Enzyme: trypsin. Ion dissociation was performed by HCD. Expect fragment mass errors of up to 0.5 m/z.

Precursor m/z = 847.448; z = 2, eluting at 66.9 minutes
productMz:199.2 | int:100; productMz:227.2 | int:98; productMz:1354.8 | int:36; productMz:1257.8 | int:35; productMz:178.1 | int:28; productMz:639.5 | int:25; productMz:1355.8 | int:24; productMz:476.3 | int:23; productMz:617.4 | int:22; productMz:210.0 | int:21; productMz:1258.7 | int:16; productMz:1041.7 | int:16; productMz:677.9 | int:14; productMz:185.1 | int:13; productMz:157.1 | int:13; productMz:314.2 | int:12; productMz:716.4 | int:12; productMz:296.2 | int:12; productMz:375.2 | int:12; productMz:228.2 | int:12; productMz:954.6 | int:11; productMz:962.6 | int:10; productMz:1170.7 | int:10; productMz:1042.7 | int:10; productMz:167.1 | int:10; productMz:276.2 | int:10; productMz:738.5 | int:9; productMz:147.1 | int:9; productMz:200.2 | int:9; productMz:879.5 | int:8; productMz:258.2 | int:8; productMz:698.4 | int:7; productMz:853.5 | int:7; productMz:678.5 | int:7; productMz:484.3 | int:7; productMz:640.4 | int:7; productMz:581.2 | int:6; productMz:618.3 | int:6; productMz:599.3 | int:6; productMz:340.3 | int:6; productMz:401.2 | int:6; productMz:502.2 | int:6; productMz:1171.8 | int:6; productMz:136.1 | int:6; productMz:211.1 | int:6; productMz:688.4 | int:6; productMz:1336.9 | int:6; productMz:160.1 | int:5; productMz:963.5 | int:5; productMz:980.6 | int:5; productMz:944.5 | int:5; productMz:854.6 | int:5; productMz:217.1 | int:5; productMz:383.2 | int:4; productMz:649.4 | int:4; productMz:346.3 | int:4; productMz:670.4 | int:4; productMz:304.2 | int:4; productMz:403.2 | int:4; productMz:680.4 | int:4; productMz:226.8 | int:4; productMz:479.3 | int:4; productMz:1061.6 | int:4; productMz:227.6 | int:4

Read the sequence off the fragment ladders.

The precursor sits at m/z 847.448 with charge 2+, so the neutral mass is 1692.881 Da.

Beginning at water plus a proton (19.018), read the y ions from the C-terminus:
y1 147.1: +128.1 = K/Q
y2 276.2: +129.1 = E
y3 375.2: +99.0 = V
y4 476.3: +101.1 = T
y5 639.5: +163.2 = Y
y6 738.5: +99.0 = V
y7 853.5: +115.0 = D
y8 954.6: +101.1 = T
y9 1041.7: +87.1 = S
y10 1170.7: +129.0 = E
y11 1257.8: +87.1 = S
y12 1354.8: +97.0 = P
Last y ion to whole peptide (MH+): 339.1 = an unresolved gap

b-ion ladder, read starting at the N-terminus, from a single proton (1.007):
b2 227.2: +226.2 = maybe E + P, or L/I + L/I; order not shown
b3 340.3: +113.1 = L/I

From these steps alone: (226.2 Da)LPSESTDVYTVE(K/Q). L stands for leucine or isoleucine, which have the same mass.

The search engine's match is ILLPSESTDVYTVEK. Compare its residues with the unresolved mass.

- IL: calculated 226.168, observed 226.2
Peptide mass: 1692.882 Da (calculated).

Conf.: high, 99%
Annotation:
- immonium Y, 136.1
- y1, 147.1
- a2, 199.2
- b2, 227.2
- y2-H2O, 258.2
- y2, 276.2
- b3, 340.3
- y3, 375.2
- y4, 476.3
- y5, 639.5
- y5+i, 640.4
- y12²⁺, 677.9
- y6, 738.5
- y7, 853.5
- y7+i, 854.6
- y8, 954.6
- y9, 1041.7
- y9+i, 1042.7
- y10, 1170.7
- y10+i, 1171.8
- y11, 1257.8
- y11+i, 1258.7
- y12-H2O, 1336.9
- y12, 1354.8
- y12+i, 1355.8